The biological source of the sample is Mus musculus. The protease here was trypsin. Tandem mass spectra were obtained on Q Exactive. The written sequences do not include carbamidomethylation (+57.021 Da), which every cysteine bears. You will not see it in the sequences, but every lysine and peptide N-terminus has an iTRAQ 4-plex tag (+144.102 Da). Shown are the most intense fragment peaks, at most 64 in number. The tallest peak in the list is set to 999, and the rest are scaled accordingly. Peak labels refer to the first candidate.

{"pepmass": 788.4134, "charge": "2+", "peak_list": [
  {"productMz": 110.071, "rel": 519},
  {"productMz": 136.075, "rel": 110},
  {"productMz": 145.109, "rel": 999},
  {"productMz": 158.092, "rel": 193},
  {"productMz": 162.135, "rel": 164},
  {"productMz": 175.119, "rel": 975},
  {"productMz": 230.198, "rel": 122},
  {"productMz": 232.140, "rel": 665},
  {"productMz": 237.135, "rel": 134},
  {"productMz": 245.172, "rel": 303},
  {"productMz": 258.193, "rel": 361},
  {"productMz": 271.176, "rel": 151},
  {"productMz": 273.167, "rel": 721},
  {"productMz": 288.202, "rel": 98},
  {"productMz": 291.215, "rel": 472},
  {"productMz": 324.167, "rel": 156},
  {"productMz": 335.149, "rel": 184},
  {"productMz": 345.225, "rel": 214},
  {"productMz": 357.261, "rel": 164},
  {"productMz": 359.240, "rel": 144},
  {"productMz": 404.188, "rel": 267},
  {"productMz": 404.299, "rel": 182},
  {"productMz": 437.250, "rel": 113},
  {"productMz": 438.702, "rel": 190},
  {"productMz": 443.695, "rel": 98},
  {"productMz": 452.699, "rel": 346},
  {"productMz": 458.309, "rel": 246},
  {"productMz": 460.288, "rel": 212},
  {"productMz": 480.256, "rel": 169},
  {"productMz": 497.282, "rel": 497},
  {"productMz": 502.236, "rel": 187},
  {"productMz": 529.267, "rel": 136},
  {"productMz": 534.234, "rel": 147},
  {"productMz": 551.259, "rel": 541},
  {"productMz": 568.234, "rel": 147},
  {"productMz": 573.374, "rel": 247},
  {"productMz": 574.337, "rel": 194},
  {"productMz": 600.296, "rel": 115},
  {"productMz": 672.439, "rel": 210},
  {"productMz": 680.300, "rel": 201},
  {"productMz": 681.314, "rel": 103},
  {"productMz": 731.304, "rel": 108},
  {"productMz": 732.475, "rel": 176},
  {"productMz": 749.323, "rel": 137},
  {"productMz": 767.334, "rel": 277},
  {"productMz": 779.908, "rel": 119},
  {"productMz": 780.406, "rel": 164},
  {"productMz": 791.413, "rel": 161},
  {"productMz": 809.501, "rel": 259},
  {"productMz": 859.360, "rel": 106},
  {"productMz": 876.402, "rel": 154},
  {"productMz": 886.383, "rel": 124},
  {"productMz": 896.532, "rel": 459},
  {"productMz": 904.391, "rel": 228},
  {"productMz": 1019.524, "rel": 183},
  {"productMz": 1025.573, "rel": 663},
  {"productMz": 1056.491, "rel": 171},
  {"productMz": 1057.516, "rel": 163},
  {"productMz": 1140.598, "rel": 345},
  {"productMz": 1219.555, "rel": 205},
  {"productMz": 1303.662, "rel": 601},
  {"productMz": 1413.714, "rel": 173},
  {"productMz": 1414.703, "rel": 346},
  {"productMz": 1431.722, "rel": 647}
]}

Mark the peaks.
175.119 y1 +R; 288.202 y2 +L; 359.240 y3 +A; 460.288 y4 +T; 573.374 y5 +I; 672.439 y6 +V; 809.501 y7 +H; 896.532 y8 +S; 1025.573 y9 +E; 1140.598 y10 +D; 1303.662 y11 +Y; 273.167 b1 +Q; 551.259 b3 +YD; 680.300 b4 +E; 767.334 b5 +S; 904.391 b6 +H; 452.699 b6^2+; 502.236 b7^2+ +V; 158.092 y1-NH3; 271.176 y2-NH3; 534.234 b3-NH3; 749.323 b5-H2O; 886.383 b6-H2O; 443.695 b6-H2O^2+; 600.296 b9-H2O^2+; 245.172 a1; 876.402 a6; 779.908 parent-NH3^2+; 237.135 HV internal; 324.167 SHV internal; 437.250 SHVI internal; 110.071 imm(H); 136.075 imm(Y); 145.109 cleaved tag; 780.406 parent-NH3^2+ M+1

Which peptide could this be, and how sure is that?
1. QYDESHVITALR (99%)

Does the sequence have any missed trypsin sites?
No site was missed.

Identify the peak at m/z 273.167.
The annotation at m/z 273.167 is b1, which stands for the first residue (Q), charge 1+.

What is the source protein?
Serine/threonine/tyrosine interacting-like 1 (Styxl1, Q9DAR2), residues 41 to 52.

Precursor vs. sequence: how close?
The mass error is -3.3 ppm, as the calculated m/z is 788.4160.